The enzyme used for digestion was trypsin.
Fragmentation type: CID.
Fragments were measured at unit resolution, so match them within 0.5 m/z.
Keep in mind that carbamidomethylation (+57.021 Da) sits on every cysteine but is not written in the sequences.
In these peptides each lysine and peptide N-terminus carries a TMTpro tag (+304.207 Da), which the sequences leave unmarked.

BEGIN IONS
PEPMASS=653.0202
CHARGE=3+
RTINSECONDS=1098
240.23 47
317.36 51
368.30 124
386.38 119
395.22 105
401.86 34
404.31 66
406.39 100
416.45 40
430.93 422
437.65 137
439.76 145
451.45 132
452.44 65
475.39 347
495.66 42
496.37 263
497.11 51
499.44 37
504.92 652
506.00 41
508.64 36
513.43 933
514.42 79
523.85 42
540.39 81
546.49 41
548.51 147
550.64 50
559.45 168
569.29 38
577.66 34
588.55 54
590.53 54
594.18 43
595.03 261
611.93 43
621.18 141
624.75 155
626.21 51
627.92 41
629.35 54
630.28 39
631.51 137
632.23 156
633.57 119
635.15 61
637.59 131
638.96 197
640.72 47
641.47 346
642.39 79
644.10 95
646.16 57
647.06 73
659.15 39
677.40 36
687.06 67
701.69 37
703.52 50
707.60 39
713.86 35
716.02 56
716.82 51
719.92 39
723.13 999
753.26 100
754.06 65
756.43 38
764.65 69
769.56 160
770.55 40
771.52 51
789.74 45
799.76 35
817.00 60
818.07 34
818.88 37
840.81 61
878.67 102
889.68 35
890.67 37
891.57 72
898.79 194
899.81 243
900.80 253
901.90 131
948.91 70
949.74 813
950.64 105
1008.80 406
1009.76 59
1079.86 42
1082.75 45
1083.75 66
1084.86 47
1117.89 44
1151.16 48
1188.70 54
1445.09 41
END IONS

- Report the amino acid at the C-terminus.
  R = arginine.

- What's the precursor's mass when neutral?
  Using (m/z − 1.00728) × 3, the mass is 1956.039 Da.

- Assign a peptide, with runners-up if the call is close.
  - QLSSSAAPAAQQPPGSR, probability 99%

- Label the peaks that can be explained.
  - 416.45: y4
- 475.39: b7(2+)
- 504.92: y10(2+)
- 513.43: y5
- 514.42: y5+i
- 540.39: y11(2+)
- 546.49: b2
- 559.45: b9(2+)
- 595.03: b10(2+)
- 633.57: b3
- 641.47: y6
- 642.39: y6+i
- 703.52: b4-17
- 723.13: b12(2+)
- 769.56: y7
- 770.55: y7+i
- 771.52: b13(2+)
- 878.67: b6
- 949.74: b7
- 950.64: b7+i
- 1008.80: y10
- 1009.76: y10+i
- 1117.89: b9
- 1188.70: b10

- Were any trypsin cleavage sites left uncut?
  Zero missed sites.

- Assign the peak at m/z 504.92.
  The ion y10(2+) gives the peak at m/z 504.92; it corresponds to the last 10 residues (PAAQQPPGSR), charge 2+.